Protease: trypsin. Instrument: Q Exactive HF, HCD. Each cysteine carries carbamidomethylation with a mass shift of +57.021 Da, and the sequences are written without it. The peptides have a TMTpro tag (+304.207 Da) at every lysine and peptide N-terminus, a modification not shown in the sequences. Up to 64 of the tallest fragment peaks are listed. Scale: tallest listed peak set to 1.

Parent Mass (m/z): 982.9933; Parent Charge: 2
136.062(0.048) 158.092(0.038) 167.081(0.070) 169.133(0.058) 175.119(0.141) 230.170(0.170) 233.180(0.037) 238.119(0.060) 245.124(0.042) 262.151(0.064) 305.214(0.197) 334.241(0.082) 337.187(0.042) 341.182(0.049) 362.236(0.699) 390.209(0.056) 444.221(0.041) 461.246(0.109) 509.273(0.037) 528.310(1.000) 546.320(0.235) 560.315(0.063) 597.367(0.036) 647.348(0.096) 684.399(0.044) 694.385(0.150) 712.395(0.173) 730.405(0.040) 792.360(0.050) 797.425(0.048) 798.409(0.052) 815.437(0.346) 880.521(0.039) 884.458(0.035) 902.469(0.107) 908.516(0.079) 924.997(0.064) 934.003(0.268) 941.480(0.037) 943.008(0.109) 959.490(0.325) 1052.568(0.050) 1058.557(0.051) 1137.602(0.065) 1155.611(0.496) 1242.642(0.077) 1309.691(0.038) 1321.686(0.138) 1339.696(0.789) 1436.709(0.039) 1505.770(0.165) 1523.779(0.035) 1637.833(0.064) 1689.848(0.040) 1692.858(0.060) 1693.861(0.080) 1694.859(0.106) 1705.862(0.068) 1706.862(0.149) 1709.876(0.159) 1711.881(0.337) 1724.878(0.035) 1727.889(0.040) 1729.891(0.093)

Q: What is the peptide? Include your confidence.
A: GPS[Phospho]PSPVGSPASVAQSR (probable, 95%)

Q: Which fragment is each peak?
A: 175.119 is y1 | 262.151 is y2 | 390.209 is y3 | 461.246 is y4 | 560.315 is y5 | 647.348 is y6 | 815.437 is y8 | 902.469 is y9 | 959.490 is y10 | 1058.557 is y11 | 1155.611 is y12 | 1242.642 is y13 | 1339.696 is y14 | 362.236 is b1 | 158.092 is y1-NH3 | 245.124 is y2-NH3 | 444.221 is y4-NH3 | 797.425 is y8-H2O | 798.409 is y8-NH3 | 884.458 is y9-H2O | 941.480 is y10-H2O | 1137.602 is y12-H2O | 1321.686 is y14-H2O | 1505.770 is y16-H3PO4 | 528.310 is b3-H3PO4 | 712.395 is b5-H3PO4 | 792.360 is b5-H2O | 908.516 is b7-H3PO4 | 1052.568 is b9-H3PO4 | 334.241 is a1 | 934.003 is prec-H3PO4++ | 341.182 is int(SPVG) | 509.273 is int(PVGSPA) | 305.214 is cleaved tag

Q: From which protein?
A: AT-rich interactive domain-containing protein 1A (Arid1a, A2BH40), residues 695 to 711.

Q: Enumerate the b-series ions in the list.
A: b1.

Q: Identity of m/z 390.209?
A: Ion y3 is the peak at m/z 390.209: the last 3 residues (QSR), charge 1+.